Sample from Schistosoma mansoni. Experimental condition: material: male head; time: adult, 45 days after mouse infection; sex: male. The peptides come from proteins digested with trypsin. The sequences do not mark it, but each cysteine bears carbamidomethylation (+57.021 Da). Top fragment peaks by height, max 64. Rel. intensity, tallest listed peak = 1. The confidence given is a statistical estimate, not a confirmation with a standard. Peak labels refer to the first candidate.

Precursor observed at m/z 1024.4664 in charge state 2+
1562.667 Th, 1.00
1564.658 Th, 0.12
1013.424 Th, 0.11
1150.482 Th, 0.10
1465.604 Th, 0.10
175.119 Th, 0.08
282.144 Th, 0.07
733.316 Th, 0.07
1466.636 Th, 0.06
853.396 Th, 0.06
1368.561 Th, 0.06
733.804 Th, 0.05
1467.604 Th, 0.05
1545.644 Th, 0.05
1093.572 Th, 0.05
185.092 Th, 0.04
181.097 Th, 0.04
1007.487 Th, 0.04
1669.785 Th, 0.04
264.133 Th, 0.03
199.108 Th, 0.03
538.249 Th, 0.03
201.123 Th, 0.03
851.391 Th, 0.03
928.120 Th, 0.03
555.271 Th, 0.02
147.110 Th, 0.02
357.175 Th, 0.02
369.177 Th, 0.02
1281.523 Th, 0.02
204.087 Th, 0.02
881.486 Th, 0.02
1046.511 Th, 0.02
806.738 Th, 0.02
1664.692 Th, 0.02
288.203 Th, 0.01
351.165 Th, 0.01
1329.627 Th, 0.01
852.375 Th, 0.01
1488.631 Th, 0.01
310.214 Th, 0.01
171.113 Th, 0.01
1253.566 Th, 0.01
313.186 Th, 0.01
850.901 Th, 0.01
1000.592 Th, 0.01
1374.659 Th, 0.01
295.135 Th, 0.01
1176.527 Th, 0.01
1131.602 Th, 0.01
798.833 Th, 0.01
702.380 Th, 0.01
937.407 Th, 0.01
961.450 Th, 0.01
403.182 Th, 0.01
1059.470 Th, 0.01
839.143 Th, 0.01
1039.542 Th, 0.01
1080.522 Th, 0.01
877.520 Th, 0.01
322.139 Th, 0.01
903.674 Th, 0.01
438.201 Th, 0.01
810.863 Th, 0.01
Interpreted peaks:
* 171.113 = internal-PT-CO
* 175.119 = y1+
* 181.097 = internal-PT-H2O
* 185.092 = internal-SP
* 199.108 = internal-PT
* 264.133 = internal-PPS-H2O
* 282.144 = internal-PPS
* 288.203 = y2+
* 733.316 = y13++
* 853.396 = y8+
* 937.407 = b18++
* 1013.424 = y9+
* 1150.482 = y10+
* 1281.523 = y11+
* 1368.561 = y12+
* 1465.604 = y13+
* 1545.644 = y14-NH3+
* 1562.667 = y14+
Peptide: VSPTTPPSMHCGSCGGFIR
Match confidence: 90%
Mods: only the fixed ones; Chemical formula: C85H134N26O27S3; Precursor error: +5.3 ppm; Explained intensity: 66%; Backbone bonds with an ion: 9 of 18; Taxon: Schistosoma mansoni; Order not fixed by the main ion series: V1-T5, G12-F17